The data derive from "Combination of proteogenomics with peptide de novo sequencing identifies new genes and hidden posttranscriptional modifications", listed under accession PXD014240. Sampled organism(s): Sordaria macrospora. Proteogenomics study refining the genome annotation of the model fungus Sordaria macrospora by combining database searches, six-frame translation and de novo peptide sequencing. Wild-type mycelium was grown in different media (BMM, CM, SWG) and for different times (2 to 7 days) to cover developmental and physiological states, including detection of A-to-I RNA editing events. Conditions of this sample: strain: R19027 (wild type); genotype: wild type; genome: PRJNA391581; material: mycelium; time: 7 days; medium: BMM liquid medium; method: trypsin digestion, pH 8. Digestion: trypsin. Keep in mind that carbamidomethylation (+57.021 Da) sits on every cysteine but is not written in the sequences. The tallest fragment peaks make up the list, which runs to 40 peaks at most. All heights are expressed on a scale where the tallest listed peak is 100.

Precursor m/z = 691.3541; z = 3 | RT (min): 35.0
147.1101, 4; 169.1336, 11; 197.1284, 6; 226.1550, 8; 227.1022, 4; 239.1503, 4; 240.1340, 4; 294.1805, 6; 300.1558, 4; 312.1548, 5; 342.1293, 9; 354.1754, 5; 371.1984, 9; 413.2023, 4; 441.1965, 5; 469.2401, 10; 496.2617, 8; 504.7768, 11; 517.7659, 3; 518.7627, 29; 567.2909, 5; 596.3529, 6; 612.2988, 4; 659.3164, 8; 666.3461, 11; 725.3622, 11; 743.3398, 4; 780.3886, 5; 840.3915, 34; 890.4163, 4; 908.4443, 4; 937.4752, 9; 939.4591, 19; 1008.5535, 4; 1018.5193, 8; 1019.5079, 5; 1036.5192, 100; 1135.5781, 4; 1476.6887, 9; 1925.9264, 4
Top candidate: KQNPKPEDVPVDTQAMFK (prob. 0.99)
Elemental formula: C91H146N24O29S | Calculated monoisotopic mass: 2071.0408 Da | Precursor error: -0.2 ppm | Cleavages seen: 11 of 17 | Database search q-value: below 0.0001 | Taxon: Sordaria macrospora | Order taken from the database: K1-Q2, P4-K5, P6-D8, T13-Q14, A15-M16
Fragment ions: y1 = 147.1101, int(VP-CO) = 169.1336, int(VP) = 197.1284, int(PK) = 226.1550, int(PE) = 227.1022, b2-H2O = 239.1503, b2-NH3 = 240.1340, y2 = 294.1805, int(DVP) = 312.1548, int(PED) = 342.1293, b3-NH3 = 354.1754, b3 = 371.1984, int(PVDT) = 413.2023, int(PEDV) = 441.1965, b8(2+) = 469.2401, y4 = 496.2617, y9(2+) = 518.7627, b10(2+) = 567.2909, b5 = 596.3529, int(PVDTQA) = 612.2988, int(PKPEDV) = 666.3461, y6 = 725.3622, b14-NH3(2+) = 780.3886, y7 = 840.3915, y16(2+) = 908.4443, b8 = 937.4752, y8 = 939.4591, b9-H2O = 1018.5193, b9-NH3 = 1019.5079, y9 = 1036.5192, y10 = 1135.5781, y13 = 1476.6887, b17 = 1925.9264